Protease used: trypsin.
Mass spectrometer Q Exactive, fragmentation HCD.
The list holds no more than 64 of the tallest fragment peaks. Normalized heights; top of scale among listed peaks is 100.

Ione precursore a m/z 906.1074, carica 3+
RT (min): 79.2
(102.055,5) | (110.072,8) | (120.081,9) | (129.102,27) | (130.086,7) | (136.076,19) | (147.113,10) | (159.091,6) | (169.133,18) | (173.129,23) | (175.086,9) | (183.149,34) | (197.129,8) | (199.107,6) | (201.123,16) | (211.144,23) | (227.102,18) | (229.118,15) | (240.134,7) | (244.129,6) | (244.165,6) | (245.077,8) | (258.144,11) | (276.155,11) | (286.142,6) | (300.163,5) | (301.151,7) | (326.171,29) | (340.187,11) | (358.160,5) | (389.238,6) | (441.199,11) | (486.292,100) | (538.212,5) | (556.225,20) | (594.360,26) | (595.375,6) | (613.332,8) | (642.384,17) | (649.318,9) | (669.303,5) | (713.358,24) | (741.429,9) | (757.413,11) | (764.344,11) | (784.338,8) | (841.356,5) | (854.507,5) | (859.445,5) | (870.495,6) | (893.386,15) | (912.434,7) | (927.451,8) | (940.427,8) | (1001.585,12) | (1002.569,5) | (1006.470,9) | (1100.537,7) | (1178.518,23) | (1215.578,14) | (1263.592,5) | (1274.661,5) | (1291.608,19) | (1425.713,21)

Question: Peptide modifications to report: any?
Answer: None.

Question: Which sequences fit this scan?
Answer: KDEYLDEIDGIPLDDDLDGVPLEK [0.99]

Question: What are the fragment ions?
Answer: E immonium at 102.055, y1-H2O at 129.102, y1-NH3 at 130.086, Y immonium at 136.076, y1 at 147.113, internal-VP-CO at 169.133, internal-IP-CO at 183.149, internal-VP at 197.129, internal-LD-CO at 201.123, internal-IP at 211.144, b2-NH3 at 227.102, internal-LD at 229.118, b2 at 244.129, internal-DE at 245.077, y2-H2O at 258.144, y2 at 276.155, internal-IDG at 286.142, internal-PLD at 326.171, internal-PLE at 340.187, internal-LDE at 358.160, y3 at 389.238, internal-PLDD at 441.199, y4 at 486.292, internal-PLDDD at 556.225, y6 at 642.384, b5 at 649.318, y13++ at 713.358, y7 at 757.413, b6 at 764.344, y8 at 870.495, b7 at 893.386, b8 at 1006.470, y10 at 1100.537, b10 at 1178.518, y11 at 1215.578, b11 at 1291.608, y13 at 1425.713